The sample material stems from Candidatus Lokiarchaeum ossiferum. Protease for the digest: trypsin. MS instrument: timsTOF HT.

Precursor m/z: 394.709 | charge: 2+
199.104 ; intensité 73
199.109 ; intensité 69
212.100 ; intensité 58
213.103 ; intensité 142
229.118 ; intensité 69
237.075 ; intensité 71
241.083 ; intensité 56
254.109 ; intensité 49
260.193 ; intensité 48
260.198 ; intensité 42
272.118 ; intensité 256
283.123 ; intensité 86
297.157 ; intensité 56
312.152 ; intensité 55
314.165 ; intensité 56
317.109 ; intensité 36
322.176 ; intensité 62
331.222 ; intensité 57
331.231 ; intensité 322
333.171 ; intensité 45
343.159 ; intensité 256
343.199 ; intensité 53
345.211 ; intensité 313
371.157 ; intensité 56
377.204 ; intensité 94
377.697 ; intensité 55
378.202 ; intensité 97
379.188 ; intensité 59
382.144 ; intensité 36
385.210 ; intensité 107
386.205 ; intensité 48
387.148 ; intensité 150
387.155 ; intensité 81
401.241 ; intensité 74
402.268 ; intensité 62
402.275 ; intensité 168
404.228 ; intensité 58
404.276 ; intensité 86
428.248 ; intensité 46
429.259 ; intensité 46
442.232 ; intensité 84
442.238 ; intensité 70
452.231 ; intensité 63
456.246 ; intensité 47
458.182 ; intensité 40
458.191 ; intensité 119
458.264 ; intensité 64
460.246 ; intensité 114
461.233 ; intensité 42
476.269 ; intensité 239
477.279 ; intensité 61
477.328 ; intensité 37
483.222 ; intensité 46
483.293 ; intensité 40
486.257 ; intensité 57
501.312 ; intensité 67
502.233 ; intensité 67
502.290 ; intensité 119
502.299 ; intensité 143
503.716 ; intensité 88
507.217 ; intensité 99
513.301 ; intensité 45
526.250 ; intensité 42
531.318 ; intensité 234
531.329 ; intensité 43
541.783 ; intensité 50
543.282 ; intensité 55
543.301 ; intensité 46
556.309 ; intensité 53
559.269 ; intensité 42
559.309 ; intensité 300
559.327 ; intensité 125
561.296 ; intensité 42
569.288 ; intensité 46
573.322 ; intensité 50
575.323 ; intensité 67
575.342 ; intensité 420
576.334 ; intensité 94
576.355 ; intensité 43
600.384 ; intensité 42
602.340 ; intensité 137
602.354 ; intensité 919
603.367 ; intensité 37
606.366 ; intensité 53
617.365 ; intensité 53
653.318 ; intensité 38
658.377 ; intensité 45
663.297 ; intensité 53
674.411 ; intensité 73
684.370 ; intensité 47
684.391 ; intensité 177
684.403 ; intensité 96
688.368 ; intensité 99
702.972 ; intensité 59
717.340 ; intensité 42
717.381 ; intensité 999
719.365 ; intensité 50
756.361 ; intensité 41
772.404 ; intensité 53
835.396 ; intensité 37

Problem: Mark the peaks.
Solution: 260.198 is y2 +IK, 331.231 is y3 +A, 402.268 is y4 +A, 531.318 is y5 +E, 602.354 is y6 +A, 717.381 is y7 +D, 387.148 is b4, 458.191 is b5 +A, 513.301 is y5-H2O, 386.205 is precursor-NH3++, 385.210 is internal-EAAI, 387.155 is internal-DAEA

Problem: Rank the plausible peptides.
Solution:
1. ADAEAAIK	almost certain

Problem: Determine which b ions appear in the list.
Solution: b4 and b5.

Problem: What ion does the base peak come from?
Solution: m/z 717.381 is y7: the last 7 residues (DAEAAIK), charge 1+.

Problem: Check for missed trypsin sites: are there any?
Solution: Count: 0.